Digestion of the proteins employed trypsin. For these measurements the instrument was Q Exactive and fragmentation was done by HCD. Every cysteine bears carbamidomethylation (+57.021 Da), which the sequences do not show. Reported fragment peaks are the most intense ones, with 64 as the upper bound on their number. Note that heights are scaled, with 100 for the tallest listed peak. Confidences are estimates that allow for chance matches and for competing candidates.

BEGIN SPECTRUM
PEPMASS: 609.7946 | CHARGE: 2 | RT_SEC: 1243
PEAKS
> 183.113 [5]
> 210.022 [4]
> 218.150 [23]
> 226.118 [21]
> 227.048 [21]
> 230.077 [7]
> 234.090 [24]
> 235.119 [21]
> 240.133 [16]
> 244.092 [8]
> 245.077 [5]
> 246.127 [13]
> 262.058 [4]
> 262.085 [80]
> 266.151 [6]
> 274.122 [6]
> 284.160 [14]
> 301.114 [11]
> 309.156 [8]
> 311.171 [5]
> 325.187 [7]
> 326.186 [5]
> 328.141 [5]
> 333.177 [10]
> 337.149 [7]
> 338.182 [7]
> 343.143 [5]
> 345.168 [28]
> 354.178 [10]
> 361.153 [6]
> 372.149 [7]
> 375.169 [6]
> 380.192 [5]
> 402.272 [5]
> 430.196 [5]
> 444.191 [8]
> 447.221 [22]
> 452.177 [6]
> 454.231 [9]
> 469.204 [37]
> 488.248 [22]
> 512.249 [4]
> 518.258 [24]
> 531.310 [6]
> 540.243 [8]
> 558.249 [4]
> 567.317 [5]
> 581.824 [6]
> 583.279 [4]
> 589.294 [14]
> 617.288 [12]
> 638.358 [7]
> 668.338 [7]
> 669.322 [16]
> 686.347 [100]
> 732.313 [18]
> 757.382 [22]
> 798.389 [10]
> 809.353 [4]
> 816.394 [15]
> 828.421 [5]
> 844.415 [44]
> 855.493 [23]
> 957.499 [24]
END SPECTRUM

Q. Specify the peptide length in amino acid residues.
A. Length: 12 residues.

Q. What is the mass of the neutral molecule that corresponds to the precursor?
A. 1217.575 Da [(m/z − 1.00728) × 2].

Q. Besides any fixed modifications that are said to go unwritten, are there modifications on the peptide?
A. None to report.

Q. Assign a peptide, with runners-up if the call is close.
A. TCLSAPAANDAK (99%)

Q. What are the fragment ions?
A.
y2	218.150
y3	333.177
y4	447.221
y5	518.258
y6	589.294
y7	686.347
y8	757.382
y9	844.415
y10	957.499
b2	262.085
b3	375.169
y4-NH3	430.196
y7-H2O	668.338
y7-NH3	669.322
b4-H2O	444.191
a2	234.090
int ND	230.077
int APA	240.133
int CL-CO	246.127
int CL	274.122
int AND	301.114
int APAA	311.171
int CLS-H2O	343.143
int PAAN	354.178
int CLS	361.153
int AAND	372.149
int PAAND	469.204
int PAANDA	540.243

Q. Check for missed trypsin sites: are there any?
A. None were missed.